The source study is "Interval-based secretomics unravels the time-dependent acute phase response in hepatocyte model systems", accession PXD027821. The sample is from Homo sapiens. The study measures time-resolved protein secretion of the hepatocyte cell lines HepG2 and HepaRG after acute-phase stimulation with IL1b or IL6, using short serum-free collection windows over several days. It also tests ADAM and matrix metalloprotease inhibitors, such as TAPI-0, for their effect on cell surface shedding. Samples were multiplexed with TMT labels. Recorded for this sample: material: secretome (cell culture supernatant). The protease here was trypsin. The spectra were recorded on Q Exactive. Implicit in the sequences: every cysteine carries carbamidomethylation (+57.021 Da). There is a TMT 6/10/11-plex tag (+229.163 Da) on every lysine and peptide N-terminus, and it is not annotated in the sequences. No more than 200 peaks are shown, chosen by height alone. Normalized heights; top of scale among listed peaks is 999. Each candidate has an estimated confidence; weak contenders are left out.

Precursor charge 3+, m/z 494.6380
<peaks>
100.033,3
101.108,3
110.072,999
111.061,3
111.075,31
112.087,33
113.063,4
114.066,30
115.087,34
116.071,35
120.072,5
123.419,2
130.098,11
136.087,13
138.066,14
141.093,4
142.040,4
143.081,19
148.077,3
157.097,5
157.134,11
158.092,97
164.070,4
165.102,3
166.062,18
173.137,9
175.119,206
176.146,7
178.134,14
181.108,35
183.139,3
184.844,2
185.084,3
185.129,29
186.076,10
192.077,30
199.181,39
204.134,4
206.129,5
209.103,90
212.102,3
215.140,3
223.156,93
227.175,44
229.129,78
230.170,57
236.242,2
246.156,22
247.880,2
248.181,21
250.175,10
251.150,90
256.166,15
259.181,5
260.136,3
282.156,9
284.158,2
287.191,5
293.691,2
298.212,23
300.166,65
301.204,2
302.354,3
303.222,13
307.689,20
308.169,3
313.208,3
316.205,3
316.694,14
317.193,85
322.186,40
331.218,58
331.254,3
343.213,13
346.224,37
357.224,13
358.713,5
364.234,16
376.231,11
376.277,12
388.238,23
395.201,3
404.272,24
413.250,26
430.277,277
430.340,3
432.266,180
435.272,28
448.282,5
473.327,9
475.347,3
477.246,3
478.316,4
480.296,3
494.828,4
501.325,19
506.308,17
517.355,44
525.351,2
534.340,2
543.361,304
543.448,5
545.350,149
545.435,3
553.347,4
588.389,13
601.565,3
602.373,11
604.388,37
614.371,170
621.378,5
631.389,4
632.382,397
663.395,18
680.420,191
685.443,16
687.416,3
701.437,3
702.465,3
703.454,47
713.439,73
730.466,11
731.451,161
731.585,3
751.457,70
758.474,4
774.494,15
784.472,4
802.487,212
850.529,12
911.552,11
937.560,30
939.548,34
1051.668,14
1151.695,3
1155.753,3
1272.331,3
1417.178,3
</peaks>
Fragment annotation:
175.119 → y1
246.156 → y2
317.193 → y3
430.277 → y4
543.361 → y5
680.420 → y6
751.457 → y7
376.231 → y7++
850.529 → y8
937.560 → y9
1151.695 → y11
331.218 → b1
432.266 → b2
545.350 → b3
632.382 → b4
731.451 → b5
802.487 → b6
939.548 → b7
158.092 → y1-NH3
229.129 → y2-NH3
300.166 → y3-NH3
413.250 → y4-NH3
663.395 → y6-NH3
614.371 → b4-H2O
713.439 → b5-H2O
784.472 → b6-H2O
303.222 → a1
404.272 → a2
517.355 → a3
604.388 → a4
703.454 → a5
774.494 → a6
911.552 → a7
115.087 → int. AA-CO
143.081 → int. AA
157.134 → int. LA-CO
181.108 → int. AH-CO
185.129 → int. LA
199.181 → int. LL-CO
209.103 → int. AH
215.140 → int. TI
223.156 → int. HL-CO
227.175 → int. LL
251.150 → int. HL
256.166 → int. LAA
298.212 → int. LLA
322.186 → int. AHL
364.234 → int. HLL
395.201 → int. SVAH
435.272 → int. AHLL
110.072 → imm(H)
112.087 → imm(R-NH3)
230.170 → tag ion
111.075 → imm(H) M+1
Proposed peptide: TTISVAHLLAAR - confident, 99%
Mods: only the fixed ones; Calculated monoisotopic mass: 1480.8929 Da; Precursor mass error: -0.5 ppm; Share of listed intensity explained: 88%; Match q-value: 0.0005; Protein match: Protein FAM98A (FAM98A, Q8NCA5); Residues: 261-272; Protein's organism: Homo sapiens; Stretches of unproven order: none